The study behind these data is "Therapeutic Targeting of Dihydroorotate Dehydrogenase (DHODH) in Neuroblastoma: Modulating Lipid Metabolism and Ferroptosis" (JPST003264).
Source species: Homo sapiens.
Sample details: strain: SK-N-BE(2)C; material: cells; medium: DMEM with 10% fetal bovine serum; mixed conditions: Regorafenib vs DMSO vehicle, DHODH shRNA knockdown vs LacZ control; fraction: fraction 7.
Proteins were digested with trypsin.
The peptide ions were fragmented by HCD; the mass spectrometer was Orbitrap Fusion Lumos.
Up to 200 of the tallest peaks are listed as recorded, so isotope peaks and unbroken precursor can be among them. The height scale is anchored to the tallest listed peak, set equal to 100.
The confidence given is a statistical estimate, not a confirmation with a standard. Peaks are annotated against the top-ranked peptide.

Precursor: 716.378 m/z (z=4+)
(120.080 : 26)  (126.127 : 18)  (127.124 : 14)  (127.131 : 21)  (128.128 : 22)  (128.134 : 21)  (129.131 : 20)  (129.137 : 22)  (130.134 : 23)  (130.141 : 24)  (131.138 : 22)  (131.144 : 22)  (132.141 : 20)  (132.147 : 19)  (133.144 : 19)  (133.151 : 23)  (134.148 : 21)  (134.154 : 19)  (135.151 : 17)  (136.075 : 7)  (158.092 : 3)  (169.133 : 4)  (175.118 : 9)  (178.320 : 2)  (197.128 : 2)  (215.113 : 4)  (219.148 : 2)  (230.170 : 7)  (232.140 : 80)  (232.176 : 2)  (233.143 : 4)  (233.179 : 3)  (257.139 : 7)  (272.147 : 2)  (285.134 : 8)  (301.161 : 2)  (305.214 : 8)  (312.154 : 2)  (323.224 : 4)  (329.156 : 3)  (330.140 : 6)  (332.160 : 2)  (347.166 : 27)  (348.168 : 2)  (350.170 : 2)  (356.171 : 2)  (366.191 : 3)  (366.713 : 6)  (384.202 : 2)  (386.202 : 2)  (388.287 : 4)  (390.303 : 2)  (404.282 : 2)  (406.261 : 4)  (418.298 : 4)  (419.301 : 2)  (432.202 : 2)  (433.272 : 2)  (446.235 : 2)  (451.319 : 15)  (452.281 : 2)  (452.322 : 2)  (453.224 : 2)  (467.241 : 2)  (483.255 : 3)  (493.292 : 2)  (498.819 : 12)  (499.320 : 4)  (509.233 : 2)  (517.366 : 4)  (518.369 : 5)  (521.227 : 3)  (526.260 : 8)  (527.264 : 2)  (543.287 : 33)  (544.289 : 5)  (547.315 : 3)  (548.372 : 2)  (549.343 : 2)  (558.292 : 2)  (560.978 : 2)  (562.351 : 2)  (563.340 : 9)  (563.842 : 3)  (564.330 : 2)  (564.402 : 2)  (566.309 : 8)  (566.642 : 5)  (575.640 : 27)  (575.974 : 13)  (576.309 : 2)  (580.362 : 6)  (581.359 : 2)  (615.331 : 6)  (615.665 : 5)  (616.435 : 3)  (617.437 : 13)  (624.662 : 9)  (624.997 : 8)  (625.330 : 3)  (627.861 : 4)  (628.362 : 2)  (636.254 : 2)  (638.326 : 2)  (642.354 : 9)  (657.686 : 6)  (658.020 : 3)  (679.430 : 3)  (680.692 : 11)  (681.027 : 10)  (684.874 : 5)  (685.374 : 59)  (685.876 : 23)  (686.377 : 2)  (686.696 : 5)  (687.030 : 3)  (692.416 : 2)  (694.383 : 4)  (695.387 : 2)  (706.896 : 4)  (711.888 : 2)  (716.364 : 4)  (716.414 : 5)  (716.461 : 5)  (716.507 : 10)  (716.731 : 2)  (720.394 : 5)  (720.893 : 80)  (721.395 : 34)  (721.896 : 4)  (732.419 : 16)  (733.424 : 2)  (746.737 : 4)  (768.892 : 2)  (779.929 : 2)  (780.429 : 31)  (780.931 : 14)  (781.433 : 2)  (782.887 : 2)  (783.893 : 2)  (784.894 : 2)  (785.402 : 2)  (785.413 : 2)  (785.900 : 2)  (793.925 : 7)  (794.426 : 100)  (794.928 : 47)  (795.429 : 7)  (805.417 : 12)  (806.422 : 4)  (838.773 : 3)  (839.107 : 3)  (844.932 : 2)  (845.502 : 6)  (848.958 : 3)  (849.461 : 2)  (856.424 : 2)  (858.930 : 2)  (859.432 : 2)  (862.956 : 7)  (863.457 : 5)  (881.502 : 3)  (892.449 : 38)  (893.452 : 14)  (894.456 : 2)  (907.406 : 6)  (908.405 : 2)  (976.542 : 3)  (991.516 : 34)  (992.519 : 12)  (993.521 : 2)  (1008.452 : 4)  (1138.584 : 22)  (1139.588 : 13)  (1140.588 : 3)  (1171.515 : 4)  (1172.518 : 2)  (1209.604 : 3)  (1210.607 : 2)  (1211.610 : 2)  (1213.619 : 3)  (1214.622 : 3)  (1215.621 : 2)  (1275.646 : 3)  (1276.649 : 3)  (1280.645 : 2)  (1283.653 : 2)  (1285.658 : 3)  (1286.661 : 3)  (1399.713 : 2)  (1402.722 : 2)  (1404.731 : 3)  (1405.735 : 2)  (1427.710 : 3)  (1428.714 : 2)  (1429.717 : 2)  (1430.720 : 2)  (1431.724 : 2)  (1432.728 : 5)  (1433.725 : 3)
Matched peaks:
175.118	y1 +R
232.140	y2 +G
347.166	y3 +N[Deamidated]
446.235	y4 +V
543.287	y5 +P
272.147	y5²⁺
642.354	y6 +V
805.417	y7 +Y
892.449	y8 +S
991.516	y9 +V
1138.584	y10 +F
1275.646	y11 +H
638.326	y11²⁺
406.261	b1 +[TMTpro]-T
493.292	b2 +S
564.330	b3 +A
498.819	b4²⁺ +K[TMTpro]
563.340	b5²⁺ +E
627.861	b6²⁺ +E
685.374	b7²⁺ +D
720.893	b8²⁺ +A
794.426	b9²⁺ +F
862.956	b10²⁺ +H
575.640	b10³⁺
624.662	b11³⁺ +F
657.686	b12³⁺ +V
686.696	b13³⁺ +S
158.092	y1-NH3
215.113	y2-NH3
329.156	y3-H2O
330.140	y3-NH3
526.260	y5-NH3
711.888	b8-H2O²⁺
169.133	VP-CO internal
197.128	VP internal
257.139	FH-CO internal
285.134	FH internal
312.154	PVN[Deamidated] internal
332.160	VSY-H2O internal
350.170	VSY internal
356.171	AFH internal
384.202	HFV internal
432.202	FHF internal
562.351	K[TMTpro]E internal
806.422	K[TMTpro]EED internal
120.080	Imm-F
136.075	Imm-Y
305.214	tag ion
126.127	reporter
127.124	reporter
127.131	reporter
128.128	reporter
128.134	reporter
129.131	reporter
129.137	reporter
130.134	reporter
130.141	reporter
131.138	reporter
131.144	reporter
132.141	reporter
132.147	reporter
133.144	reporter
133.151	reporter
134.148	reporter
134.154	reporter
135.151	reporter
233.143	y2 13C
348.168	y3 13C
499.320	b4²⁺ 13C
527.264	y5-NH3 13C
544.289	y5 13C
563.842	b5²⁺ 13C
575.974	b10³⁺ 13C
576.309	b10³⁺ 13C2
624.997	b11³⁺ 13C
625.330	b11³⁺ 13C2
628.362	b6²⁺ 13C
658.020	b12³⁺ 13C
685.876	b7²⁺ 13C
686.377	b7²⁺ 13C2
687.030	b13³⁺ 13C
721.395	b8²⁺ 13C
721.896	b8²⁺ 13C2
794.928	b9²⁺ 13C
795.429	b9²⁺ 13C2
863.457	b10²⁺ 13C
893.452	y8 13C
894.456	y8 13C2
992.519	y9 13C
993.521	y9 13C2
1139.588	y10 13C
1140.588	y10 13C2
1276.649	y11 13C
Ranked matches:
- [TMTpro]-TSAK[TMTpro]EEDAFHFVSYVPVN[Deamidated]GR | 99%
Bond coverage: 19 of 19; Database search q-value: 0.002; Protein's organism: Homo sapiens